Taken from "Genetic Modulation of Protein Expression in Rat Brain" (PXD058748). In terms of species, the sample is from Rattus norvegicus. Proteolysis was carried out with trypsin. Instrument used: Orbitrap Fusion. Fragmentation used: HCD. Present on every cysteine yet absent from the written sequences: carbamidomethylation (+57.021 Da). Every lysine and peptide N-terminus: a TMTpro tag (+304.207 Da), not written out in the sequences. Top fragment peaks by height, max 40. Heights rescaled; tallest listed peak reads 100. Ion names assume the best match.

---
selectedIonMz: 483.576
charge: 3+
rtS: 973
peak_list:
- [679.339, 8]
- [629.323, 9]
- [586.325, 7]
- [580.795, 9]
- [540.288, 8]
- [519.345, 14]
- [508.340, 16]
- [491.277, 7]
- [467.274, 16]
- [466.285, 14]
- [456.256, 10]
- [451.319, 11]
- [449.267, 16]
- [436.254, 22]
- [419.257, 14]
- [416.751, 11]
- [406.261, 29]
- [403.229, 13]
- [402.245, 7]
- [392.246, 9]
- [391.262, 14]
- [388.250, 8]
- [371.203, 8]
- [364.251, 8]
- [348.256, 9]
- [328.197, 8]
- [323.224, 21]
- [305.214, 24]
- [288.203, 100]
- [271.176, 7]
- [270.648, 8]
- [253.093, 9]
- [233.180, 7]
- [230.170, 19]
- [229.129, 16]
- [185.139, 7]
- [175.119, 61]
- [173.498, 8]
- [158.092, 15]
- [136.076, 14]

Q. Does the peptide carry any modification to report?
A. No, none.

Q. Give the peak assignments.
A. 158.092 (y(1)-NH3); 175.119 (y(1)); 270.648 (y(4)++); 271.176 (y(2)-NH3); 288.203 (y(2)); 305.214 (tag ion); 403.229 (y(3)); 436.254 (b(1)); 540.288 (y(4)); 679.339 (b(4))

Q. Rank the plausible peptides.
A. MEGGTEHDLR, confident, 99%

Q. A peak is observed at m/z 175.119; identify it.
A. Ion y(1) is the peak at m/z 175.119: the last residue (R), charge 1+.

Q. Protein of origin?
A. Arsenite-resistance protein 2 (Srrt, A0A8I6AM26), residues 257 to 266; the same sequence is also encoded elsewhere (other genes: 1).

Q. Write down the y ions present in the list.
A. y1, y2, y3 and y4.